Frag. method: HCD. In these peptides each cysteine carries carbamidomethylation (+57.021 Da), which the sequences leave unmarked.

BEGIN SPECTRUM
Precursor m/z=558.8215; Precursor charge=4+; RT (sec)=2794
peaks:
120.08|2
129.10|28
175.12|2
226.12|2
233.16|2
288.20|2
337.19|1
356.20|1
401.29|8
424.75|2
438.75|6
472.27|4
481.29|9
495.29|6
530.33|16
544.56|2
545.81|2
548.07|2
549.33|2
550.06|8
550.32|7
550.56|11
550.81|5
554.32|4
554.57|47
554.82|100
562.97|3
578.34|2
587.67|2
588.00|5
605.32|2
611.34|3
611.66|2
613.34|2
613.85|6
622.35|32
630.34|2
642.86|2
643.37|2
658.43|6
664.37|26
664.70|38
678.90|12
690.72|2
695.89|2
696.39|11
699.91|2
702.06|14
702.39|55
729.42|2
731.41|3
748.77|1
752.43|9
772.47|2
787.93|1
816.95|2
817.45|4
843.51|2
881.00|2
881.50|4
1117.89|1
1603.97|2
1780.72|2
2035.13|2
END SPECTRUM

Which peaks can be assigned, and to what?
mz,ion
175.12,y1 +R
288.20,y2 +L
401.29,y3 +I
530.33,y4 +E
658.43,y5 +K
772.47,y6 +N
843.51,y7 +A
622.35,y11(2+)
678.90,y12(2+) +I
752.43,y13(2+) +F
816.95,y14(2+) +E
881.00,y15(2+) +K
587.67,y15(3+)
664.37,y17(3+) +TE
702.06,y18(3+) +L
472.27,b4
729.42,b6 +KE
438.75,b7(2+) +F
495.29,b8(2+) +I
787.93,b14(2+)
611.34,b16(3+) +KE
549.33,y10-NH3(2+)
613.85,y11-NH3(2+)
356.20,b6-H2O(2+)
550.81,b9-H2O(2+)
630.34,b11-NH3(2+)
554.32,precursor-H2O(4+)
554.57,precursor-NH3(4+)
120.08,immonium F
554.82,precursor-NH3(4+)+i
664.70,y17(3+)+i

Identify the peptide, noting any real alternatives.
KLTEKEFIEGTLANKEILR (prob. 0.99)

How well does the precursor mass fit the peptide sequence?
Calc. m/z 558.8204, error +2.0 ppm.

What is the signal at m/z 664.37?
The peak at m/z 664.37 belongs to y17(3+), i.e. the last 17 residues (TEKEFIEGTLANKEILR), charge 3+.

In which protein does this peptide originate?
Recoverin (RCVRN, P35243), residues 166 to 184.

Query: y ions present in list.
y1, y2, y3, y4, y5, y6, y7, y11, y12, y13, y14, y15, y17 and y18.